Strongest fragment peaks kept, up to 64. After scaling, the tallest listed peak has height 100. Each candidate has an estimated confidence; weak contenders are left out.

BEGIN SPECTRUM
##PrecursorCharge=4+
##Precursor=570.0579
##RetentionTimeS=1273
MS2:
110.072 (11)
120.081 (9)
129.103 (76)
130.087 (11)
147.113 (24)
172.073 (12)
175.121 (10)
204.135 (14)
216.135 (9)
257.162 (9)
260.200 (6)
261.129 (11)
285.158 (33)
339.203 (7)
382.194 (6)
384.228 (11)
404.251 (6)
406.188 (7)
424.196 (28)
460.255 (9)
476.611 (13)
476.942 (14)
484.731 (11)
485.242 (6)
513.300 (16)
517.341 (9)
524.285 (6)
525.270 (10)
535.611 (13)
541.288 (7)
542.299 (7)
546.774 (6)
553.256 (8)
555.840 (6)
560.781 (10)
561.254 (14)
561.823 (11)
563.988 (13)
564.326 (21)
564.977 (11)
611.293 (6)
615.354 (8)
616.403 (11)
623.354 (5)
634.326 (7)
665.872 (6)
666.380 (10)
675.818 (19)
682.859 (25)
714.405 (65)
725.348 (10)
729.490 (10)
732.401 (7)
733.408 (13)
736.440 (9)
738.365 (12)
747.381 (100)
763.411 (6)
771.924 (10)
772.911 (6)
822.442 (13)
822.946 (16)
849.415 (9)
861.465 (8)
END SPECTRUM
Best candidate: HGASAPLTDPTTQAVKEIERR
Confidence in the match: fairly confident, 90%
PTMs: none | Precursor error: +6.7 ppm | Protein: HI0933 protein (DEACI_2484, A0A8S0W406) | Protein positions: 120-140 | Protein's organism: Acididesulfobacillus acetoxydans | Observed mass: 2276.202 Da
Labelled peaks: 110.072 (imm(H)), 175.121 (y1), 261.129 (b6^2), 406.188 (b5-18), 424.196 (b5), 460.255 (y3), 476.611 (y12^3), 476.942 (y12^3 isotope), 615.354 (y10^2), 634.326 (b7), 665.872 (y11^2), 714.405 (y12^2), 763.411 (y13-17^2), 771.924 (y13^2), 822.442 (y14^2), 822.946 (y14^2 isotope)

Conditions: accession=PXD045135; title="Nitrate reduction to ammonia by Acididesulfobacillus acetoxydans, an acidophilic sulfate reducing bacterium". Source organism: Acididesulfobacillus acetoxydans. Sample conditions: strain: DSM 29876; material: cells; medium: anoxic basal medium with glycerol and yeast extract; time: mid-exponential phase; treatment: sulfate as electron acceptor (20 mM sulfate). Enzymatic digestion was performed using trypsin. Which instrument and fragmentation? Orbitrap Exploris 480 and HCD.